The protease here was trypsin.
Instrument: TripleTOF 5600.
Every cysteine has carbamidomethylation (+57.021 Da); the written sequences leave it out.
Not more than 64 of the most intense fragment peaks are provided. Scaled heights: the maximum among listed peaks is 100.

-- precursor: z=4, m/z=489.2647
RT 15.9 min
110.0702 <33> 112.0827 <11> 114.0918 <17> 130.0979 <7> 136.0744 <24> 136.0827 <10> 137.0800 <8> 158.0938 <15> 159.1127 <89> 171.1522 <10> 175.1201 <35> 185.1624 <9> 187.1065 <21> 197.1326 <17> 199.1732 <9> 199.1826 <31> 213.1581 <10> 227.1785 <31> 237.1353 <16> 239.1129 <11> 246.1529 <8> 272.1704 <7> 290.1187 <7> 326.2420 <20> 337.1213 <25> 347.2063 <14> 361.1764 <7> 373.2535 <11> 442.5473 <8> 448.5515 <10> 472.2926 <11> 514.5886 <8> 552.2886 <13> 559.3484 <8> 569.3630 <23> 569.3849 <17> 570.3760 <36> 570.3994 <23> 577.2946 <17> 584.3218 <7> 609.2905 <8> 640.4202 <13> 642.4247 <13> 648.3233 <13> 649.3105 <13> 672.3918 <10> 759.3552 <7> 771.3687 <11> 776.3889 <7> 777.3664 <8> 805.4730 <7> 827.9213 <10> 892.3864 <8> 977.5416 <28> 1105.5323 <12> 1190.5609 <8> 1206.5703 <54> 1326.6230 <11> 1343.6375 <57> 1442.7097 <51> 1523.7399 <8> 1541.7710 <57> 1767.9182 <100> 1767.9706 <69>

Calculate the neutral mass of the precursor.
1953.030 Da, from (m/z − 1.00728) × 4.

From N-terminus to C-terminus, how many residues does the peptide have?
It has 18 residues.

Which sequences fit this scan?
- SVLLVVHTGRDEATETAR: very strong, 99%

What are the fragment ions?
- immonium H, 110.0702
- y1-NH3+, 158.0938
- a2+, 159.1127
- y1+, 175.1201
- internal-VL-CO, 185.1624
- b2+, 187.1065
- internal-LL-CO, 199.1826
- internal-VL, 213.1581
- internal-LL, 227.1785
- internal-VH, 237.1353
- internal-HT, 239.1129
- y2+, 246.1529
- internal-VLL, 326.2420
- y3+, 347.2063
- y12+++, 448.5515
- y14+++, 514.5886
- y15+++, 552.2886
- y5+, 577.2946
- y6+, 648.3233
- y7-H2O+, 759.3552
- y14++, 771.3687
- y7+, 777.3664
- y15++, 827.9213
- y8+, 892.3864
- y10+, 1105.5323
- y11+, 1206.5703
- y12-NH3+, 1326.6230
- y12+, 1343.6375
- y13+, 1442.7097
- y14-H2O+, 1523.7399
- y14+, 1541.7710
- y16+, 1767.9182

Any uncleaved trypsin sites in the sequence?
The enzyme failed to cut after R10, giving a count of 1.